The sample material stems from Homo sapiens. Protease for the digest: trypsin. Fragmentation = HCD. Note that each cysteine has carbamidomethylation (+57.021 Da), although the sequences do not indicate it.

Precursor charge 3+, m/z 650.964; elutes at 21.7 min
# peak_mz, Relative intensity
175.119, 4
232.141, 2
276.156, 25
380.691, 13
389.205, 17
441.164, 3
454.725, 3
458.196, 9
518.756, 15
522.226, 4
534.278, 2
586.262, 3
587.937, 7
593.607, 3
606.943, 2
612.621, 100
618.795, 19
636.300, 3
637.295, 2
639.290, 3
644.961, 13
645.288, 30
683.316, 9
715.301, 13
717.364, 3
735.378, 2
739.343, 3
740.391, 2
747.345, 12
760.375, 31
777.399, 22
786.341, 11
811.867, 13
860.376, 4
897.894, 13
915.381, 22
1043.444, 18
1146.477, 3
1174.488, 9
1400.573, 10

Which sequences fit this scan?
DGREQEAEQMPEYRGR
Conf.: 99%

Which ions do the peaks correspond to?
y1 175.12 | y2 232.14 | y4^2 276.16 | y6 777.40 | y6^2 389.21 | y7^2 454.73 | y8^2 518.76 | y10^2 618.80 | y11^2 683.32 | y12^2 747.35 | y13^2 811.87 | y15^3 612.62 | b4 458.20 | b5 586.26 | b6 715.30 | b7 786.34 | b8 915.38 | b9 1043.44 | b9^2 522.23 | b10 1174.49 | b12 1400.57 | b14^2 860.38 | y4-NH3 534.28 | y6-NH3 760.38 | y6-NH3^2 380.69 | prec-H2O^3 644.96 | prec-NH3^3 645.29